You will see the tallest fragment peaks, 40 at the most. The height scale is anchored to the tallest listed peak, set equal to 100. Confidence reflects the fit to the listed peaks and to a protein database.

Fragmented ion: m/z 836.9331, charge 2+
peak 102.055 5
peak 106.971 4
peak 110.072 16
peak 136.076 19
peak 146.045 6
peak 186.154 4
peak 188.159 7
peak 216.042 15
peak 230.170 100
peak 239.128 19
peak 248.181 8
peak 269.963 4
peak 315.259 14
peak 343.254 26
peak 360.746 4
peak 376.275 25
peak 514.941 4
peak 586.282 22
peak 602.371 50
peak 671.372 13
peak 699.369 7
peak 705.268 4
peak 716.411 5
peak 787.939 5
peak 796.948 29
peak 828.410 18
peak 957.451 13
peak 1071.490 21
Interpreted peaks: imm. E = 102.055 | imm. Y = 136.076 | imm. Y(ph) = 216.042 | intact tag = 230.170 | a1 = 315.259 | b1 = 343.254 | y1 = 376.275 | b2 = 586.282 | y3 = 602.371 | a3 = 671.372 | b3 = 699.369 | y4 = 716.411 | p-H3PO4^2 = 787.939 | b4 = 828.410 | b5 = 957.451 | b6 = 1071.490
Candidate: (+229.16)-IY(+79.97)LEENPEK(+229.16) - 99%
Formula: C67[13C]8H120N13[15N]2O25P
Calculated mass: 1671.8526 Da
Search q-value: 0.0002
Source protein: Rho guanine nucleotide exchange factor 12 (ARHGEF12, Q9NZN5)
Taxon: Homo sapiens
Observed mass: 1671.852 Da

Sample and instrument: This one is from Homo sapiens. The study examines tyrosine kinase signaling networks downstream of HER2 inhibition in HER2-positive breast cancer cells, using a HER2-targeting DARPin, to look for a common adaptive response program. Phosphotyrosine peptides were enriched and quantified label-free by LC-MS. Recorded for this sample: material: epithelial cells; health: HER2-positive breast cancer; extract: phosphotyrosine immunoprecipitation and IMAC phosphopeptide enrichment. Digest: trypsin. Data were collected with HCD fragmentation on Q Exactive.